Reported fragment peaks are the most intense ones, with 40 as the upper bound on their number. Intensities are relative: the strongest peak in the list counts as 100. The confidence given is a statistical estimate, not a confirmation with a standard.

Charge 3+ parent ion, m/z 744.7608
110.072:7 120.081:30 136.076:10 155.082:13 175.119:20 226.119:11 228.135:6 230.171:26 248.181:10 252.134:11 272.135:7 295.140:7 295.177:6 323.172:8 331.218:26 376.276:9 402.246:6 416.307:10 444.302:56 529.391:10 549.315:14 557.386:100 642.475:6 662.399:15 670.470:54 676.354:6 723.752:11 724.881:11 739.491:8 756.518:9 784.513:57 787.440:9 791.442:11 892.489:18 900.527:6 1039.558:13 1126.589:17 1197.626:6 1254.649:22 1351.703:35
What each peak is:
m/z 175.119: y1 +R
m/z 402.246: y3 +LN
m/z 549.315: y4 +F
m/z 662.399: y5 +I
m/z 791.442: y6 +E
m/z 892.489: y7 +T
m/z 1039.558: y8 +F
m/z 1126.589: y9 +S
m/z 1197.626: y10 +A
m/z 1254.649: y11 +G
m/z 1351.703: y12 +P
m/z 676.354: y12^2
m/z 724.881: y13^2 +P
m/z 331.218: b1 +(+229.16)-T
m/z 444.302: b2 +I
m/z 557.386: b3 +L
m/z 670.470: b4 +I
m/z 784.513: b5 +N
m/z 272.135: y2-NH3
m/z 416.307: a2
m/z 529.391: a3
m/z 642.475: a4
m/z 756.518: a5
m/z 155.082: int(PG)
m/z 226.119: int(PGA)
m/z 228.135: int(IN)
m/z 252.134: int(PPG)
m/z 323.172: int(PPGA)
m/z 120.081: immonium F
m/z 230.171: intact tag
Leading candidate: (+229.16)-TILINPPGASFTEIFLNR, probability 0.99
Chemical formula: C101[13C]4H167N24[15N]O28
Theoretical neutral mass: 2231.2517 Da
Error: +4.0 ppm
Explained intensity: 88%
Bonds covered: 16 of 17
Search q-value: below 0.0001
Neutral mass: 2231.261 Da
Residues whose order the peaks leave open: L16-N17

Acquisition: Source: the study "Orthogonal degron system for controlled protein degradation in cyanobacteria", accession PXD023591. The origin of the sample is Synechococcus elongatus PCC 7942 = FACHB-805. Recorded for this sample: strain: PCC 7942; method: TMT labelling, nanoLC-MS/MS Q Exactive HF-X, HCD DDA; mixed conditions: uninduced, 2 h induced, 4 h induced degron system (3 replicates each). The digesting enzyme was trypsin.